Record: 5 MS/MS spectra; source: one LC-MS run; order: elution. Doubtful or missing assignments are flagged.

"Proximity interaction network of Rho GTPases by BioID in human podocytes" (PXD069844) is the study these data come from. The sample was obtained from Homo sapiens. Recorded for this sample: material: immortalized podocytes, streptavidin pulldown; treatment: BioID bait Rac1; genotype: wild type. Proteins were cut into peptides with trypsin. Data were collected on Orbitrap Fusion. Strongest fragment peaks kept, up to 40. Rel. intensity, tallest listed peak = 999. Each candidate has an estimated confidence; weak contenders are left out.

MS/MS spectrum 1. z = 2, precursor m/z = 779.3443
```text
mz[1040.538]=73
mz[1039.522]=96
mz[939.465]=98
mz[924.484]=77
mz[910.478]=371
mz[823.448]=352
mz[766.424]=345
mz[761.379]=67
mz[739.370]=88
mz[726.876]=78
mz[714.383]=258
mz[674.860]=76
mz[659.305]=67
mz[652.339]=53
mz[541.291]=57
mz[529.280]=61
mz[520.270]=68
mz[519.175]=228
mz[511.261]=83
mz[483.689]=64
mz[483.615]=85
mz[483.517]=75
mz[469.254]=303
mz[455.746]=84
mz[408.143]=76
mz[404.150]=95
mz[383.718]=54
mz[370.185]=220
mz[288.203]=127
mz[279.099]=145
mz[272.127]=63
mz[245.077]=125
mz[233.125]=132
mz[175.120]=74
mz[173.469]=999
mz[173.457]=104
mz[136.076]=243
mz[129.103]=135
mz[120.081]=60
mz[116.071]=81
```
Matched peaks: none
Top candidate: unidentified
Measured neutral mass: 1556.674 Da

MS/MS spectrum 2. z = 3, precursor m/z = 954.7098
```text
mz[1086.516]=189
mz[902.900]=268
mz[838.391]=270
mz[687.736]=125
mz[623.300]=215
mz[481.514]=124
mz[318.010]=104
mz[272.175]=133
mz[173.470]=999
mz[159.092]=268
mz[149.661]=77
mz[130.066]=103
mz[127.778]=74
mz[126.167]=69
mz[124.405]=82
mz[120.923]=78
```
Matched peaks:
- 623.30: y7
- 838.39: y9
- 1086.52: y11
- 687.74: b12++
- 159.09: imm W
Top candidate: GNSSDHEGC[+58.0055]WNEESWTFSQSGTSGSK (60%)
Measured neutral mass: 2861.108 Da

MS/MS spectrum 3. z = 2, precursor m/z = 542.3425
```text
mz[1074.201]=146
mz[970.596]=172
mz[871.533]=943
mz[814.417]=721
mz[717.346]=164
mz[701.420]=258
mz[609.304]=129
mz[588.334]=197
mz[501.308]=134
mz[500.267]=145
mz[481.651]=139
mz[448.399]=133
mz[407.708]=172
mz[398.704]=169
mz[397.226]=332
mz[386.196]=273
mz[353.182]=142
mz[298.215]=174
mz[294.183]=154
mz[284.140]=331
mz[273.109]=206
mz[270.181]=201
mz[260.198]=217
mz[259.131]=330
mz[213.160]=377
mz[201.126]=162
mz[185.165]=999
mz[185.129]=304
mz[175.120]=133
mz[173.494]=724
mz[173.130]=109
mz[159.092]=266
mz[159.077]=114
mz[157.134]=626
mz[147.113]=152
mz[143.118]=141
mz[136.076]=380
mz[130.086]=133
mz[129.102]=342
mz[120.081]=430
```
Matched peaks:
- 147.11: y1
- 588.33: y5
- 701.42: y6
- 871.53: y8
- 970.60: y9
- 213.16: b2
- 270.18: b3
- 129.10: y1-H2O
- 130.09: y1-NH3
- 259.13: y2-NH3
- 500.27: y4-NH3
- 185.17: a2
- 298.22: internal-LLA
Top candidate: IVGLLAQLEK (95%)
Mods: none; Elemental formula: C50H90N12O14; Calculated monoisotopic mass: 1082.6699 Da; Share of listed intensity explained: 39%; Protein match: Cytosolic carboxypeptidase 1 (AGTPBP1, Q9UPW5); Organism: Homo sapiens; Measured neutral mass: 1082.670 Da; Residues whose order the peaks leave open: A6-E9

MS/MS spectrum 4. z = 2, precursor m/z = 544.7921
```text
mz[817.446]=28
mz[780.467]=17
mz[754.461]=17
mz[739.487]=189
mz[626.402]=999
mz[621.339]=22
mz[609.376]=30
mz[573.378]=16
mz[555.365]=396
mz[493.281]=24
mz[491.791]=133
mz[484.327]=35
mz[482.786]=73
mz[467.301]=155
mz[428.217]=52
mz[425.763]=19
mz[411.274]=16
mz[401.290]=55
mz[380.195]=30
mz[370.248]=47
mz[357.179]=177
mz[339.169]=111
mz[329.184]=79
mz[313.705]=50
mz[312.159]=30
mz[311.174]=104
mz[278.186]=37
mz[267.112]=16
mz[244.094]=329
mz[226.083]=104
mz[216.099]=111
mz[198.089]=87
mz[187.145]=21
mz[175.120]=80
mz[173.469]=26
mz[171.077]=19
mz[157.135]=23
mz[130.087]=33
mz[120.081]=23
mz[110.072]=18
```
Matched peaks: none
Top candidate: unknown
Measured neutral mass: 1087.570 Da

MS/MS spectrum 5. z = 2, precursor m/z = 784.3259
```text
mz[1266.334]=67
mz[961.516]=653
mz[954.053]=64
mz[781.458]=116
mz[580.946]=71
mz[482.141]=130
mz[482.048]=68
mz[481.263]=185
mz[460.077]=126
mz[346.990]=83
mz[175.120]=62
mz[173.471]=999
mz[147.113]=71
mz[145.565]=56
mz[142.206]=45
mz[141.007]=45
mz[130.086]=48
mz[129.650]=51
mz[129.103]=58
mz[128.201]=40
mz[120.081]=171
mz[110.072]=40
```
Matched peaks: none
Top candidate: no confident match
Measured neutral mass: 1566.637 Da